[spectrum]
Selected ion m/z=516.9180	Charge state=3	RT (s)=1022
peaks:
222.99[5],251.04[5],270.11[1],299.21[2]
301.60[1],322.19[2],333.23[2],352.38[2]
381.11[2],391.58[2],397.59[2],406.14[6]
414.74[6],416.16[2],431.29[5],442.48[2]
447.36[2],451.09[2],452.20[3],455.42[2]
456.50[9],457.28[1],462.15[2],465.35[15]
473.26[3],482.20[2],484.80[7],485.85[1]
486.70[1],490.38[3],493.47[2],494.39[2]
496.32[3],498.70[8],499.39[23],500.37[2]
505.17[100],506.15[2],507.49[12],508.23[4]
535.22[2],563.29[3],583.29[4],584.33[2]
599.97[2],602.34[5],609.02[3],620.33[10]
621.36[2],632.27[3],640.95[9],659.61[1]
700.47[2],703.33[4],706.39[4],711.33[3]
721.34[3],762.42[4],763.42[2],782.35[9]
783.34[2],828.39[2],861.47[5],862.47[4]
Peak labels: 251.04 b2+; 414.74 b7++; 456.50 b8-H2O++; 462.15 y4+; 465.35 b8++; 563.29 y5+; 602.34 y6-H2O+; 609.02 b11++; 620.33 y6+; 621.36 y6+ iso1; 640.95 y12-H2O++; 721.34 y7+
Best hit: IHSTFNQTGTETGR (confidence 0.99)
Modifications: none | Monoisotopic mass: 1547.7328 Da

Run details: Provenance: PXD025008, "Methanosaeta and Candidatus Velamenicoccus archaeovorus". Sample details: run type: fraction series; organism: Methanosaeta and Candidatus Velamenicoccus archaeovorus (enrichment culture); material: cells; medium: methanogenic medium with limonene as carbon source; fraction: gel slice 01. The digestion used trypsin. Spectra from LTQ Orbitrap Velos, fragmentation method CID. MS2 resolution: low (0.5 m/z tolerance).